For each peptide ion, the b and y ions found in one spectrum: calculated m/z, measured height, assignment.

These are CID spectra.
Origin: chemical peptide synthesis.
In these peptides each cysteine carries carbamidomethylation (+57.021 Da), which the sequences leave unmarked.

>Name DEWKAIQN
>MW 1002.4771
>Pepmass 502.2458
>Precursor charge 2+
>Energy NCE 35
mz           rel. int. %  assignment
245.08       54.54        b2
261.12       31.23        y2
287.17       0.70         y5++
372.19       5.46         b6++
374.20       9.96         y3
380.21       8.73         y6++
431.16       30.69        b3
436.22       100.00       b7++
444.73       6.98         y7++
445.24       77.78        y4
559.25       8.23         b4
573.34       27.88        y5
630.29       9.72         b5
743.37       82.37        b6
759.41       73.00        y6
871.43       80.13        b7
888.46       1.74         y7
$$$$

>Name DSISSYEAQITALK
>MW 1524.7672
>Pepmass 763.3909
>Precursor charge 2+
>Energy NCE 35
mz           rel. int. %  assignment
260.20       8.03         y2
316.15       7.50         b3
331.23       26.56        y3
403.18       9.50         b4
432.28       44.87        y4
437.26       2.73         y8++
490.21       5.11         b5
545.37       27.88        y5
562.30       0.95         y10++
605.82       20.69        y11++
653.28       15.72        b6
662.36       26.17        y12++
673.42       28.22        y6
744.46       47.95        y7
782.32       10.04        b7
853.36       10.49        b8
873.50       76.32        y8
981.42       16.04        b9
1036.57      62.26        y9
1094.50      33.13        b10
1123.60      42.53        y10
1195.55      33.37        b11
1210.63      100.00       y11
1266.58      7.25         b12
1323.72      1.38         y12
1379.67      22.88        b13
$$$$

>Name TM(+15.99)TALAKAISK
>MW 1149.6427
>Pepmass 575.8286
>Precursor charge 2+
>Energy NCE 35
mz           rel. int. %  assignment
234.14       21.36        y2
249.09       23.75        b2
309.20       0.32         y6++
347.23       7.31         y3
350.14       11.45        b3
365.74       1.59         y7++
367.20       0.44         b7++
401.26       5.69         y8++
418.27       22.23        y4
421.18       11.78        b4
451.79       14.71        y9++
459.26       1.68         b9++
502.78       4.62         b10++
525.30       21.44        y10++
534.26       9.39         b5
546.36       28.37        y5
605.30       5.40         b6
617.40       46.07        y6
730.48       51.07        y7
733.39       5.83         b7
801.52       38.94        y8
804.43       11.88        b8
902.57       100.00       y9
917.51       33.54        b9
1004.54      19.20        b10
1049.60      0.59         y10
$$$$

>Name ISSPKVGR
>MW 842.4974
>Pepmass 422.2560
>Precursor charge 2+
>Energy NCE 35
mz           rel. int. %  assignment
175.12       1.90         y1
201.12       7.97         b2
230.16       5.92         y4++
232.14       5.26         y2
257.16       0.15         b5++
278.68       36.45        y5++
288.16       0.86         b3
306.69       0.12         b6++
322.20       100.00       y6++
331.21       12.25        y3
335.20       0.23         b7++
365.71       52.69        y7++
385.21       0.80         b4
459.30       6.41         y4
513.30       0.67         b5
556.36       69.19        y5
612.37       1.58         b6
643.39       35.69        y6
669.39       0.62         b7
730.42       17.63        y7
$$$$